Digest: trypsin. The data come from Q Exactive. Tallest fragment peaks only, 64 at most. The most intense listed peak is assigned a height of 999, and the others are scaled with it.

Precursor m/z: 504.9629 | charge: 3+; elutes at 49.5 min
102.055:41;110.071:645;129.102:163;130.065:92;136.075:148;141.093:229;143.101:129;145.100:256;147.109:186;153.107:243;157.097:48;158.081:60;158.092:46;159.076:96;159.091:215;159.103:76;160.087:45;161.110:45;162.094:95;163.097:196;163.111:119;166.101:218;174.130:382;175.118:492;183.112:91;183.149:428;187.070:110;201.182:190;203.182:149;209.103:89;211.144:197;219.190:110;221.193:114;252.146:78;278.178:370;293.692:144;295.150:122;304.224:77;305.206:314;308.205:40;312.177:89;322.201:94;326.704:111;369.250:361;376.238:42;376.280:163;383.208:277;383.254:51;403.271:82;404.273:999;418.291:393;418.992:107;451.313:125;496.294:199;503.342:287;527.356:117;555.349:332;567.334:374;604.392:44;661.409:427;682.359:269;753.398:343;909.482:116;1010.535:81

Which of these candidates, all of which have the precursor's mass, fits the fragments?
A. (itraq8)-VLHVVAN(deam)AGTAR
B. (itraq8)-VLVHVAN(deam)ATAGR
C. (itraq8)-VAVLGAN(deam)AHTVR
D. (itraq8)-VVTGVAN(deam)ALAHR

Candidate D. The counts of b and y ions that match are 2 for A, 2 for B, 2 for C and 13 for D.

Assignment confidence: 99%
Identified fragments: immonium H 110.071, internal GV-CO 129.102, internal GV 157.097, y1-NH3+ 158.092, internal TG 159.076, y1+ 175.118, internal AN(deam) 187.070, internal AH 209.103, y2-NH3+ 295.150, y2+ 312.177, a1+ 376.280, y3+ 383.208, b1+ 404.273, y4+ 496.294, b2+ 503.342, y5+ 567.334, b3+ 604.392, b4+ 661.409, y6+ 682.359, y7+ 753.398, y9+ 909.482, y10+ 1010.535